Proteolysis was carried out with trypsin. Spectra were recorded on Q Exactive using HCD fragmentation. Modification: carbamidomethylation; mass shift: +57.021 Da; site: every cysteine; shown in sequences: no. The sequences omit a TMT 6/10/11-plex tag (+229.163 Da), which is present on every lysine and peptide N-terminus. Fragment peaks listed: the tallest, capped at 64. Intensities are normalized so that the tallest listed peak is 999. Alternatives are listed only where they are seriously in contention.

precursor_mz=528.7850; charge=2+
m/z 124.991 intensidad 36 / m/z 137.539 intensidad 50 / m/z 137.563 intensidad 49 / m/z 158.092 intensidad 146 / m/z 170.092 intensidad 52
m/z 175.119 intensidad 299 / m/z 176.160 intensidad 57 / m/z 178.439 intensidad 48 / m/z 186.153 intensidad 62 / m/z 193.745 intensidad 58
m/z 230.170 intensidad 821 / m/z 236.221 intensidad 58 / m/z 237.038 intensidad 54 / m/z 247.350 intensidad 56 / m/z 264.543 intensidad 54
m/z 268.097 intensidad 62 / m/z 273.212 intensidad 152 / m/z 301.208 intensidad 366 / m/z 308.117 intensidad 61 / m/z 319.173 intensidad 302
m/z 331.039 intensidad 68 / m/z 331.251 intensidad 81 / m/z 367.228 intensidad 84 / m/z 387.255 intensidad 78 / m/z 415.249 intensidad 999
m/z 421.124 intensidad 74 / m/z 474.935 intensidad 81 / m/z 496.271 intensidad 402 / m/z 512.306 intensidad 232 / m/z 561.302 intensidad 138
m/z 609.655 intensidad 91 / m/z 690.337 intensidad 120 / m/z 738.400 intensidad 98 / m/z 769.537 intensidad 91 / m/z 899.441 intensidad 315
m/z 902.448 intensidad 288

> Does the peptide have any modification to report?
No, none to report.

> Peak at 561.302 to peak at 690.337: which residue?
Peak-to-peak difference 129.035; matches glutamate (E), residue mass 129.043.

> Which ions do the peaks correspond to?
y1-NH3 at 158.09, y1 at 175.12, cleaved tag at 230.17, y3 at 319.17, b1 at 367.23, b2 at 496.27, y5 at 561.30, y6 at 690.34, b4 at 738.40

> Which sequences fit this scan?
#1 HEIESGR - 0.85

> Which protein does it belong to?
GTP-binding protein 1 (GTPBP1, O00178), residues 201 to 207.